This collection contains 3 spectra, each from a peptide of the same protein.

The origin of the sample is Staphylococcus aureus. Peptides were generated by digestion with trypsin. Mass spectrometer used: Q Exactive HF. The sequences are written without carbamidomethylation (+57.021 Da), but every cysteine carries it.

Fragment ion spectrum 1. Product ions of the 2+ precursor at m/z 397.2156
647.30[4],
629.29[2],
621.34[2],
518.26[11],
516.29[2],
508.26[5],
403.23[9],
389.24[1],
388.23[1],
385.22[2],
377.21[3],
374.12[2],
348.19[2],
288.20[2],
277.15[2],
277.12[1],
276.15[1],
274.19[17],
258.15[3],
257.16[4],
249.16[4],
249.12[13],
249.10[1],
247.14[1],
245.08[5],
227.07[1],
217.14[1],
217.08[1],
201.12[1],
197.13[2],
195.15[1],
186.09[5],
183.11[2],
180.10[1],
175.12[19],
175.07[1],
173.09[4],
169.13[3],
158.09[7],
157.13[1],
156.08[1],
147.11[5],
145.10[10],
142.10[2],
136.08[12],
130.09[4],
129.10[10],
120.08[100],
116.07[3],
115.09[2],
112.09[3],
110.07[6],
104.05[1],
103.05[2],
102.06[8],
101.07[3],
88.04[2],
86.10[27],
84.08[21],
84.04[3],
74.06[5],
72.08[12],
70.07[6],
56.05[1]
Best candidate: TAIMTTR (0.99)
Marked peaks: immonium L/I at 86.10 | y1 at 175.12 | a2 at 145.10 | y1-NH3 at 158.09 | a1 at 74.06 | y4 at 508.26 | b2 at 173.09 | y3 at 377.21 | immonium R-NH3 at 112.09 | y5 at 621.34 | immonium M at 104.05

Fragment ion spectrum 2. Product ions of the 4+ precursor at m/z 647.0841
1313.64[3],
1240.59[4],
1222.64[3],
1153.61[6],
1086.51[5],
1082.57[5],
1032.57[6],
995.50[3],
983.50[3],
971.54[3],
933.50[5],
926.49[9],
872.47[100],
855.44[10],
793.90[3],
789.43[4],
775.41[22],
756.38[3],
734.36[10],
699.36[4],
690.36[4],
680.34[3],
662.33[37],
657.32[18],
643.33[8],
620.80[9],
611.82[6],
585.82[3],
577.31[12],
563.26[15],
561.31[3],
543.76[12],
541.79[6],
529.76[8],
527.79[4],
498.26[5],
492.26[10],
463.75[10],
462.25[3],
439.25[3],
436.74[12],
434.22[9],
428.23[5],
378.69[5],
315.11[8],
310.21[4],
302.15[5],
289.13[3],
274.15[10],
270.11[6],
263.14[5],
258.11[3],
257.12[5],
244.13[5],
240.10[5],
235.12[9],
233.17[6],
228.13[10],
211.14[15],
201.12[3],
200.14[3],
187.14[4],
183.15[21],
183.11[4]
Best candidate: INPHVEVHGVACPGFVPLVEQMR (0.99)
Marked peaks: y7 at 872.47 | y5 at 662.33 | y6 at 775.41 | PL-CO internal at 183.15 | b12^2 at 657.32 | y4 at 563.26 | PL internal at 211.14 | b11^2 at 577.31 | y7^2 at 436.74 | b2 at 228.13 | b14^2 at 734.36 | y7-NH3 at 855.44 | b9^2 at 492.26 | b8^2 at 463.75 | b8 at 926.49 | y3 at 434.22 | PH internal at 235.12 | CPG internal at 315.11 | b11 at 1153.61 | b10^2 at 541.79 | y7-NH3^2 at 428.23 | b10 at 1082.57 | EQ-H2O internal at 240.10 | PGF internal at 302.15 | b7 at 789.43 | b6 at 690.36 | PHVEVH internal at 699.36 | VPL internal at 310.21 | a2 at 200.14 | b4 at 462.25 | b12 at 1313.64 | y8 at 971.54 | b5 at 561.31 | b9 at 983.50 | EQ internal at 258.11 | PLVE internal at 439.25 | y2-NH3 at 289.13

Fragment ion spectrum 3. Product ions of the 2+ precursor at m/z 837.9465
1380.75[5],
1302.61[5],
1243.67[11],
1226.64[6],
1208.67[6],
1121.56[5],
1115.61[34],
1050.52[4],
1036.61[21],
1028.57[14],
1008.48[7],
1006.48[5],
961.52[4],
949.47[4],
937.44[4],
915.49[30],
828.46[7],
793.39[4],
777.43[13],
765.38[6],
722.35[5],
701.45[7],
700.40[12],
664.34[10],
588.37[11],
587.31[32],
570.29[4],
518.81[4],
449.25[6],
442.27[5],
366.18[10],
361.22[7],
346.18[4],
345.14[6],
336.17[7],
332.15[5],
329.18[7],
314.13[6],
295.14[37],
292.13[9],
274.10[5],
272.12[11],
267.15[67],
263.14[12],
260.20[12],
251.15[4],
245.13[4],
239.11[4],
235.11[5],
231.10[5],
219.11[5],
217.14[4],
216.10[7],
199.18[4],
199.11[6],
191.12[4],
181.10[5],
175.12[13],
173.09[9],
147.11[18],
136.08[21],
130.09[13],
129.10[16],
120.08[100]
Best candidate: FFATGDPTHITNIIK (0.99)
Marked peaks: immonium F at 120.08 | a2 at 267.15 | b2 at 295.14 | y9 at 1036.61 | y1 at 147.11 | y1-H2O at 129.10 | y1-NH3 at 130.09 | y2 at 260.20 | y5 at 588.37 | PTHITN internal at 664.34 | b3 at 366.18 | AT internal at 173.09 | TN internal at 216.10 | ITN internal at 329.18 | PTH internal at 336.17 | y6 at 701.45 | DPT internal at 314.13 | PTHI internal at 449.25 | y11 at 1208.67 | ATGD internal at 345.14 | PT internal at 199.11 | b12 at 1302.61 | TGD internal at 274.10 | y13 at 1380.75 | ITNI internal at 442.27 | PT-H2O internal at 181.10 | FA internal at 219.11 | y9^2 at 518.81 | HI internal at 251.15 | FA-CO internal at 191.12 | TH internal at 239.11

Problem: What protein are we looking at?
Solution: Glutamate racemase (murI, P63637).

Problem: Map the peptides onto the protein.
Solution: TAIMTTR (101-107), INPHVEVHGVACPGFVPLVEQMR (132-154), FFATGDPTHITNIIK (236-250).

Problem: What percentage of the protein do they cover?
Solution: That is 45 of 266 residues, so 17%.